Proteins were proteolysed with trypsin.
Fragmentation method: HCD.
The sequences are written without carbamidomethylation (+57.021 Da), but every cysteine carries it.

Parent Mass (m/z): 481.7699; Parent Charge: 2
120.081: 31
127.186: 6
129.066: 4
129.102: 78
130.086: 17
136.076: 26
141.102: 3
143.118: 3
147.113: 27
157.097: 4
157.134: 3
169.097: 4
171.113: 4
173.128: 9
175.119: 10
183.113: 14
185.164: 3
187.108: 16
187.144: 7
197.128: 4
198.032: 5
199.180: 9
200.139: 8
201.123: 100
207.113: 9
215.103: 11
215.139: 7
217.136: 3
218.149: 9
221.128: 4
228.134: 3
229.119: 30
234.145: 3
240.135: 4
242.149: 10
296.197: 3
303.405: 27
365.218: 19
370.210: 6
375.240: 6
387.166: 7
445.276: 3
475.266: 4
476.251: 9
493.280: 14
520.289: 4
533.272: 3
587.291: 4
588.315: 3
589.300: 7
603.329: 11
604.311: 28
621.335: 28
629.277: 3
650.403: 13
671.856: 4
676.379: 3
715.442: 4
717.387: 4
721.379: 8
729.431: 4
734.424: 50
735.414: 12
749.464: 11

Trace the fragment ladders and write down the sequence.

At charge 2+, a precursor m/z of 481.7699 gives a neutral mass of 961.525 Da.

The y series is read from the C-terminus and starts from water plus a proton (19.018):
y1 147.113: +128.095 = K
y2 218.149: +71.036 = A
y3 365.218: +147.069 = F
y4 493.280: +128.062 = Q
y5 621.335: +128.055 = Q
y6 734.424: +113.089 = L/I
Gap from the last y ion to MH+: 228.11 = a gap consistent with D + L/I, or E + V, or M + P

Sequence with mass gaps: {228.11}LQQFAK. I and L are not distinguished.

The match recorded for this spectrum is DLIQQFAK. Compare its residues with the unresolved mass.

DL accounts for the 228.11 gap (calc. 228.111).
Its calculated mass is 961.523 Da, and the precursor gives 961.525.

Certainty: 0.99
Assigned peaks:
  120.081 imm. F
  129.102 y1-H2O
  130.086 y1-NH3
  147.113 y1
  200.139 y2-H2O
  201.123 a2
  218.149 y2
  229.119 b2
  242.149 internal-IQ
  365.218 y3
  370.210 internal-IQQ
  475.266 y4-H2O
  476.251 y4-NH3
  493.280 y4
  604.311 y5-NH3
  621.335 y5
  717.387 y6-NH3
  734.424 y6